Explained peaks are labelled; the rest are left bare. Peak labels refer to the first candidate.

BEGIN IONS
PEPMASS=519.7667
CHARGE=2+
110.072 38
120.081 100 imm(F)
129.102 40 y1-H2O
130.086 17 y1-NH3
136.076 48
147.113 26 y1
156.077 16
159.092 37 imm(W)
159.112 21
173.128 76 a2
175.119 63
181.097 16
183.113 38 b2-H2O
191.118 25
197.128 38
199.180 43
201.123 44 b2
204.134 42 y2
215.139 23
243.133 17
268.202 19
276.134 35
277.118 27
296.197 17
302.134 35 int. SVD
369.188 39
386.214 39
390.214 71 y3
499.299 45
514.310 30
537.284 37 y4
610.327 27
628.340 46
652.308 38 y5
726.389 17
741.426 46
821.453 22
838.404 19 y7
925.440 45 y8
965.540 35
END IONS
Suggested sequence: ISSVDFWGK
Confidence: 99%
Mods: none
Formula: C49H71N11O14
Calculated monoisotopic mass: 1037.5182 Da
Error: +0.6 ppm
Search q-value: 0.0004
Species: Spodoptera frugiperda

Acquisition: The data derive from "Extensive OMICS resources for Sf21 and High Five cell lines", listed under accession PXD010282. Species listed for the study: Spodoptera frugiperda and Trichoplusia ni. The enzyme used for digestion was trypsin. Fragment peaks have been charge-reduced to 1+ wherever their charge could be determined.